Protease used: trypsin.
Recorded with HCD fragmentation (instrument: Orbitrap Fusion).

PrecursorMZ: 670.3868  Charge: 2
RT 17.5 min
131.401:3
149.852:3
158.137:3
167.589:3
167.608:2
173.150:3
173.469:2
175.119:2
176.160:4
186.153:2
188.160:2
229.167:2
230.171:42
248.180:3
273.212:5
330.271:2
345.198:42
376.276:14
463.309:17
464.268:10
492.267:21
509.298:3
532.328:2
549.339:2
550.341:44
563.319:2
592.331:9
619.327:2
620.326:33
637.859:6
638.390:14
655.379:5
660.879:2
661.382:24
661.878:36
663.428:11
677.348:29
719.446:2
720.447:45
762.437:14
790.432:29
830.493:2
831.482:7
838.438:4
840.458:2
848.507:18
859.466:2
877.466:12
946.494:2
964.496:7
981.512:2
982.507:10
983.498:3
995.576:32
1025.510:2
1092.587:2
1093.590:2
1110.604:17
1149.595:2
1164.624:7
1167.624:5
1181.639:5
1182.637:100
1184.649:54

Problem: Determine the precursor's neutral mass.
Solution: Computed: 1338.759 Da. Method: (m/z − 1.00728) × 2.

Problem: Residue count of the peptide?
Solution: Number of residues: 8.

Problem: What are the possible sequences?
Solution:
1. [TMT6plex]-DFQGISSK[TMT6plex] 0.99

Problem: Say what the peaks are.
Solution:
- intact tag, 230.17
- b1+, 345.20
- y1+, 376.28
- y2+, 463.31
- a2+, 464.27
- b2+, 492.27
- y3-H2O+, 532.33
- y3+, 550.34
- a3+, 592.33
- b3+, 620.33
- precursor-H2O++, 661.38
- precursor-NH3++, 661.88
- y4+, 663.43
- b4+, 677.35
- y5+, 720.45
- a5+, 762.44
- b5+, 790.43
- y6-H2O+, 830.49
- y6-NH3+, 831.48
- y6+, 848.51
- b6+, 877.47
- b7-H2O+, 946.49
- b7+, 964.50
- y7+, 995.58

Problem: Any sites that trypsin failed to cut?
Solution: None present.

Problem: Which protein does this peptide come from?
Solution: Large ribosomal subunit protein uL5c (rpl5, Q8HTL1), residues 114 to 121.

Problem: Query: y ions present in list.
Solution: y1, y2, y3, y4, y5, y6 and y7.